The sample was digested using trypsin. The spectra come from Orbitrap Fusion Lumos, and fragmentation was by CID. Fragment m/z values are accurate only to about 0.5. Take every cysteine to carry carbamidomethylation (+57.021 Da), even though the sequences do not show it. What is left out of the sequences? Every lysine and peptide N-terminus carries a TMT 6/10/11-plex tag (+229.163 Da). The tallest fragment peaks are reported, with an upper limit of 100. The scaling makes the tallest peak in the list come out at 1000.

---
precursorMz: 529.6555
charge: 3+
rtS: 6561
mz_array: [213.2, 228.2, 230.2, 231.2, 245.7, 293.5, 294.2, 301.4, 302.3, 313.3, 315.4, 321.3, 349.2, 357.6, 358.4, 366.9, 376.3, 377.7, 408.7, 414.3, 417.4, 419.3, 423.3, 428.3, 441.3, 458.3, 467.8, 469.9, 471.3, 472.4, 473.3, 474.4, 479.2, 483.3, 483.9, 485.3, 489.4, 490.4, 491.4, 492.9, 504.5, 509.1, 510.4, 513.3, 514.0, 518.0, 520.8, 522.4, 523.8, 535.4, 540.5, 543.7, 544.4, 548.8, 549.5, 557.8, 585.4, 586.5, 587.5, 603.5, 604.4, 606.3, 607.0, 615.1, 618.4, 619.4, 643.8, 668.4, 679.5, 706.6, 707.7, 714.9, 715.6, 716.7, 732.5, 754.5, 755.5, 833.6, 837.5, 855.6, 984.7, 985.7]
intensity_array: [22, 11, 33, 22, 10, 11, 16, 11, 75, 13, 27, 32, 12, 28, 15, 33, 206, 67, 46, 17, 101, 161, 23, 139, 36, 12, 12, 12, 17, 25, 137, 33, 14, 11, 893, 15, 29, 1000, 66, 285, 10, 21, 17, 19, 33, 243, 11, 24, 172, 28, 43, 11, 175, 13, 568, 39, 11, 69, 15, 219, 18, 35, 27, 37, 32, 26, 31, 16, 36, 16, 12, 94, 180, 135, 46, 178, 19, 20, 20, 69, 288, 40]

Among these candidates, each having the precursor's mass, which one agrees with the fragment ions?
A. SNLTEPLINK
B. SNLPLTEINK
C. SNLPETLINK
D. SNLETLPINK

Selected: B, SNLPLTEINK. The b and y ion matches total 11 for A, 15 for B, 11 for C and 8 for D.

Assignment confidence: 99%
Explained peaks: y(1) +K at 376.3, y(2) +N at 490.4, y(3) +I at 603.5, y(3)^2+ at 302.3, y(4) +E at 732.5, y(5) +T at 833.6, y(5)^2+ at 417.4, y(7)^2+ +PL at 522.4, b(3) +SNL at 544.4, b(5) +PL at 754.5, b(6) +T at 855.6, b(6)^2+ at 428.3, b(7) +E at 984.7, b(7)^2+ at 492.9, b(8)^2+ +I at 549.5, y(2)-H2O at 472.4, y(2)-NH3 at 473.3, y(3)-NH3 at 586.5, y(4)-NH3 at 715.6, b(6)-H2O^2+ at 419.3, b(7)-H2O^2+ at 483.9, p-H2O^3+ at 523.8, y(2)-NH3 iso1 at 474.4, y(2) iso1 at 491.4, y(3)-NH3 iso1 at 587.5, y(3) iso1 at 604.4, b(5) iso1 at 755.5, b(7) iso1 at 985.7